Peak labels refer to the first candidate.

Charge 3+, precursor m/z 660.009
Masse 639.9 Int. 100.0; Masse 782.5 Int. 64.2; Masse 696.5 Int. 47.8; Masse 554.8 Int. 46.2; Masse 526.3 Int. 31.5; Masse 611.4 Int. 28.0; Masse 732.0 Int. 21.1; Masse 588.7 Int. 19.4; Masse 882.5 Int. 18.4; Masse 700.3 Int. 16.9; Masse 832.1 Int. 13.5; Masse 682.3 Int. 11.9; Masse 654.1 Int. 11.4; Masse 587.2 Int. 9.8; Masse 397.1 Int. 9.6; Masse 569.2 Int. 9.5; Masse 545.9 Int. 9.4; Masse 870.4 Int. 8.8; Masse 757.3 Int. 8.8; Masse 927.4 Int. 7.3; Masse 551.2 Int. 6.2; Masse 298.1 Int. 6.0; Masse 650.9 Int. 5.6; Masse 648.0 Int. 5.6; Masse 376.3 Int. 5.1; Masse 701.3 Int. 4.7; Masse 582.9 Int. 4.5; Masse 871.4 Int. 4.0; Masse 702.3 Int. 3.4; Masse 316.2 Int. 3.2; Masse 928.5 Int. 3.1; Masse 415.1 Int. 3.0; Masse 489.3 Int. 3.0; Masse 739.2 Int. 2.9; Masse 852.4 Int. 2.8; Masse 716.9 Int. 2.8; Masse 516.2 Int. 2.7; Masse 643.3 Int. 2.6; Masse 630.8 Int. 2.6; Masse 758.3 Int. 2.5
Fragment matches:
y1	376.3
y6^2	526.3
y8^2	611.4
y9^2	639.9
y10^2	696.5
y11^2	732.0
y12^2	782.5
y13^2	832.1
y14^2	882.5
y14^3	588.7
b3	316.2
b4	415.1
b5	516.2
b6	587.2
b7	700.3
b8	757.3
b9	870.4
b10	927.4
y9-H2O^2	630.8
b3-H2O	298.1
b4-H2O	397.1
b6-H2O	569.2
b7-H2O	682.3
b9-H2O	852.4
y7^2 or y13^3	554.8
precursor-H2O^3	654.1
b7 iso1	701.3
b8 iso1	758.3
b9 iso1	871.4
b10 iso1	928.5
Call: DVTVTAIGIGDM(ox)FHEK(tmt) (near certain)
PTMs: oxidation on M12 and a TMT 6/10/11-plex tag on K16
Calculated mass: 1977.0080 Da
Backbone bonds with an ion: 10 of 15
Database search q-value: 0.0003
Source protein: Collagen alpha-2(VI) chain (COL6A2, P12110)
Location: 751-766
Species: Homo sapiens
Neutral mass: 1977.005 Da

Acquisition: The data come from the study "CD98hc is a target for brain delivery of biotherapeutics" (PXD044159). The specimen is from Homo sapiens. Digest: trypsin. The instrument was Orbitrap Fusion, and the fragmentation method was CID. Fragment masses are of low resolution, good to about 0.5 m/z.